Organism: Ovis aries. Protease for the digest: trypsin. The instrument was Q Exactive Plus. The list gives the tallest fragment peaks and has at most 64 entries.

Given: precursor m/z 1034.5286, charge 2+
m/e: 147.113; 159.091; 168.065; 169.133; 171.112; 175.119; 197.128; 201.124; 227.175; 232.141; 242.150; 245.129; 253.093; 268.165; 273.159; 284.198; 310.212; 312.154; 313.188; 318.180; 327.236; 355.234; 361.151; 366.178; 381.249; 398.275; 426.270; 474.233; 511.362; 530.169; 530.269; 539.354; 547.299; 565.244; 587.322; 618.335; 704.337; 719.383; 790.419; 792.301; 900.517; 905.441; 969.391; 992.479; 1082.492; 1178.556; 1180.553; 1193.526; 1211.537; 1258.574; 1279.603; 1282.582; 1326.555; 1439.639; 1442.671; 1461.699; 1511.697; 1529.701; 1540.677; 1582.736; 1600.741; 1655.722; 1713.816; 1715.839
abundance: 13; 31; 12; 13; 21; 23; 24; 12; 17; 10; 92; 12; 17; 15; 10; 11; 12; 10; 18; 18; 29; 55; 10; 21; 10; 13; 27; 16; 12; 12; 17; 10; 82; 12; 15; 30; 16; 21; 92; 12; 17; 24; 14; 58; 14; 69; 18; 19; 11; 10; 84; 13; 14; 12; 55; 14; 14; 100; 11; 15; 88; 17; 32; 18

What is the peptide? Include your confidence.
GALLLASYTWSDATAPFAGR [very high]

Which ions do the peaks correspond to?
175.12 is y1, 232.14 is y2, 547.30 is y5, 618.34 is y6, 719.38 is y7, 790.42 is y8, 905.44 is y9, 992.48 is y10, 1178.56 is y11, 1279.60 is y12, 1442.67 is y13, 1529.70 is y14, 1600.74 is y15, 1713.82 is y16, 242.15 is b3, 355.23 is b4, 539.35 is b6, 530.27 is y5-NH3, 1511.70 is y14-H2O, 1582.74 is y15-H2O, 327.24 is a4, 511.36 is a6, 227.18 is int LL, 245.13 is int PF, 159.09 is W immonium

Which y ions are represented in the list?
y1, y2, y5, y6, y7, y8, y9, y10, y11, y12, y13, y14, y15 and y16.

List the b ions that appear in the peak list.
b3, b4 and b6.

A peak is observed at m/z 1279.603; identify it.
m/z 1279.603 is identified as y12, representing the last 12 residues (TWSDATAPFAGR), charge 1+.

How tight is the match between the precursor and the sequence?
The theoretical m/z is 1034.5285, which gives an error of +0.1 ppm.